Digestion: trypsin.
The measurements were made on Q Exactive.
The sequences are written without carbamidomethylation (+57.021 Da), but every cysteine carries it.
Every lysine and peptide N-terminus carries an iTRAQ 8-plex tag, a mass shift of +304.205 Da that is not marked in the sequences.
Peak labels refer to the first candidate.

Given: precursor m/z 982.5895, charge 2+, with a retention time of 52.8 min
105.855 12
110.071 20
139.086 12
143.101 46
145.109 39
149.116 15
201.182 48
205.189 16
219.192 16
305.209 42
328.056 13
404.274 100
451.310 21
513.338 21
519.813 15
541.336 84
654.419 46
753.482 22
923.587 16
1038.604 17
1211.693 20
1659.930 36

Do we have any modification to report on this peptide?
No, none to report.

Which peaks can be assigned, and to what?
m/z 451.310: y1 +K
m/z 1211.693: y8
m/z 404.274: b1 +V
m/z 541.336: b2 +H
m/z 654.419: b3 +L
m/z 753.482: b4 +V
m/z 923.587: b6 +GI
m/z 1038.604: b7 +D
m/z 519.813: b7^2
m/z 513.338: a2
m/z 110.071: imm. H
m/z 305.209: tag ion

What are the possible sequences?
#1 VHLVGIDIFTNK [very high, 99%]

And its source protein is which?
Eukaryotic translation initiation factor 5A (B5LX05), residues 57 to 68.

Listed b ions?
b1, b2, b3, b4, b6 and b7.